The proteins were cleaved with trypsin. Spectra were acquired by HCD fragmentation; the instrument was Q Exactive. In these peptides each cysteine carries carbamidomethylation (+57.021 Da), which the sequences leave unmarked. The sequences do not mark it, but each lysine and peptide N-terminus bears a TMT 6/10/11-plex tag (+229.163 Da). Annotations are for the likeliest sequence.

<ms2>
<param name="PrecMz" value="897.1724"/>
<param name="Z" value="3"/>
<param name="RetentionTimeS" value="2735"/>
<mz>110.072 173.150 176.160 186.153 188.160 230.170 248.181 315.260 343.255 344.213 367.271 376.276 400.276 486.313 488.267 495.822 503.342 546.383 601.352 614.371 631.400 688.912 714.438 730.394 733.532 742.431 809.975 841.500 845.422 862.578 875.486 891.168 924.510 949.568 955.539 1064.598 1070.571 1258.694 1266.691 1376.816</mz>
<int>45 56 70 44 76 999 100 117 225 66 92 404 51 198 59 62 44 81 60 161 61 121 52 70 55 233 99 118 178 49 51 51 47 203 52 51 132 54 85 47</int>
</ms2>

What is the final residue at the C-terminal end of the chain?
K, that is, lysine.

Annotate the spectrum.
cleaved tag = 230.17, a1 = 315.26, b1 = 343.26, y2^2 = 367.27, y1 = 376.28, b2 = 486.31, y4^2 = 495.82, b3 = 614.37, y8^2 = 688.91, a4 = 714.44, y2 = 733.53, b4 = 742.43, y10^2 = 809.98, b5 = 841.50, y3 = 862.58, p-18^3 = 891.17, y8 = 1376.82

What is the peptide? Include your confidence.
1. LE[+14.0157]QQVDDLEGSLEQEKK (confidence 0.90)

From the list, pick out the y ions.
y1, y2, y3, y4, y8 and y10.

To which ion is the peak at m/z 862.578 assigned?
m/z 862.578 represents y3, namely the last 3 residues (EKK), charge 1+.